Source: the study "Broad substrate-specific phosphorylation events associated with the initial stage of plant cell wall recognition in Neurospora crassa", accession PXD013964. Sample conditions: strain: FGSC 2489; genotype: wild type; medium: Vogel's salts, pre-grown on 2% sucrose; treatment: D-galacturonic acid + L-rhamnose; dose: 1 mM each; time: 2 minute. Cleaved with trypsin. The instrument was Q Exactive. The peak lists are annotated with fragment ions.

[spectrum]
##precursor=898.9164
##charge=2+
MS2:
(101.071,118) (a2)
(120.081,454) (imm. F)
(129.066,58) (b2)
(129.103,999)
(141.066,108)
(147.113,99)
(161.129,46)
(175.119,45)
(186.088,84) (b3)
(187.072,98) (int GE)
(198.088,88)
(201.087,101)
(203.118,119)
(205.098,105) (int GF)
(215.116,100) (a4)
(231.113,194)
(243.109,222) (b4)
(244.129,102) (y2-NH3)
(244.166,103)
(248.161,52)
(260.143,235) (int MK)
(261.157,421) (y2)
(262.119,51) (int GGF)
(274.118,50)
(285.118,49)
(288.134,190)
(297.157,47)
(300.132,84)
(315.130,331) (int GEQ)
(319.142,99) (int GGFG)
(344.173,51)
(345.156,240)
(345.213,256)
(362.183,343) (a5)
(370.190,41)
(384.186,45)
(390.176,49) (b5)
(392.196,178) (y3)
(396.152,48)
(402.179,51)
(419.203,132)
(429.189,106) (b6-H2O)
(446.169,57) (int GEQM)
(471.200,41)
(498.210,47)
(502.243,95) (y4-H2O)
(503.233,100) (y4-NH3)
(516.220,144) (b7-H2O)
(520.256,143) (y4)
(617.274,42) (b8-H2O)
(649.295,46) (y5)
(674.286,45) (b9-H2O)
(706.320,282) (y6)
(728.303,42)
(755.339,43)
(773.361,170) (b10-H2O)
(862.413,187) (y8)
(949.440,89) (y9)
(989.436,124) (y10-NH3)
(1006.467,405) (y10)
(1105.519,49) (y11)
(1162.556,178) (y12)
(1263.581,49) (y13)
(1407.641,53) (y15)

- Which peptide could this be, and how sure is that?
  GAGGFGSTGVGSGVGEQMKN, probability 99%

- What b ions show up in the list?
  b2, b3, b4 and b5.